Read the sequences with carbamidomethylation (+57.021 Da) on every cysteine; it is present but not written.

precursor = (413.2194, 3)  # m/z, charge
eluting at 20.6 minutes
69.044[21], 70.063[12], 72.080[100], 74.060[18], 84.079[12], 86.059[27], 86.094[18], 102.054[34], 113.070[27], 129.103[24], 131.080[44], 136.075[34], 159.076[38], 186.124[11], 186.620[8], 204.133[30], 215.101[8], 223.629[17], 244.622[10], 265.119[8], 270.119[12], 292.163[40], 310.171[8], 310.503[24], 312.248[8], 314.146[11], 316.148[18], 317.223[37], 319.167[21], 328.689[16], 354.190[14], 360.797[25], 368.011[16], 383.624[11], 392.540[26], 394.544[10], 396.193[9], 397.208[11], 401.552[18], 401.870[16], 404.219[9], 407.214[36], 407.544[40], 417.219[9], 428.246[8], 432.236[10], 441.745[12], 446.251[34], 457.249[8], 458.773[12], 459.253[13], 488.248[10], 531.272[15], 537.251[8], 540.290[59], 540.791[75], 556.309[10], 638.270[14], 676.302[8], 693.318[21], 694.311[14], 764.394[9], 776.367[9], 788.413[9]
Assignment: GTYKENVEIGK - 99%
Modifications: none
Chemical formula: C54H88N14O19
Matched intensity: 47%
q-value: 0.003
Protein match: Pectinesterase (L484_012896, W9S4J9)
Order taken from the database: G1-T2, Y3-K4, E5-N6, V7-I9
Fragment ions:
69.044[21] unassigned, 70.063[12] unassigned, 72.080[100] imm. V, 74.060[18] y1²⁺, 84.079[12] imm. K-NH3, 86.059[27] unassigned, 86.094[18] imm. L/I, 102.054[34] imm. E, 113.070[27] unassigned, 129.103[24] y1-H2O, 131.080[44] a2, 136.075[34] imm. Y, 159.076[38] b2, 186.124[11] y2-H2O, 186.620[8] unassigned, 204.133[30] y2, 215.101[8] unassigned, 223.629[17] unassigned, 244.622[10] unassigned, 265.119[8] unassigned, 270.119[12] unassigned, 292.163[40] unassigned, 310.171[8] unassigned, 310.503[24] unassigned, 312.248[8] unassigned, 314.146[11] unassigned, 316.148[18] unassigned, 317.223[37] unassigned, 319.167[21] unassigned, 328.689[16] unassigned, 354.190[14] unassigned, 360.797[25] unassigned, 368.011[16] unassigned, 383.624[11] unassigned, 392.540[26] unassigned, 394.544[10] unassigned, 396.193[9] unassigned, 397.208[11] unassigned, 401.552[18] unassigned, 401.870[16] unassigned, 404.219[9] unassigned, 407.214[36] precursor-H2O³⁺, 407.544[40] precursor-NH3³⁺, 417.219[9] unassigned, 428.246[8] y4-H2O, 432.236[10] unassigned, 441.745[12] unassigned, 446.251[34] unassigned, 457.249[8] unassigned, 458.773[12] unassigned, 459.253[13] unassigned, 488.248[10] unassigned, 531.272[15] unassigned, 537.251[8] unassigned, 540.290[59] y9²⁺, 540.791[75] y9²⁺ M+1, 556.309[10] unassigned, 638.270[14] unassigned, 676.302[8] unassigned, 693.318[21] b6, 694.311[14] unassigned, 764.394[9] unassigned, 776.367[9] unassigned, 788.413[9] y7

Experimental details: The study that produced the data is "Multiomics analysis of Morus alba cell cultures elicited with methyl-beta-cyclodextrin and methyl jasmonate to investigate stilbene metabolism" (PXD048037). Sample species: Morus alba. Morus alba cell suspension cultures were elicited with methyl-beta-cyclodextrin plus methyl jasmonate to study stilbene biosynthesis. Elicited and control cultures were sampled over a time course, and label-free proteomics was run at 24, 48 and 72 hours alongside RNA-seq used to reannotate the genome. Conditions of this sample: material: suspension culture cells; extract: total protein, phenol extraction, tryptic digest. Digested with trypsin. Spectra from 6550 iFunnel Q-TOF LC/MS, fragmentation method CID.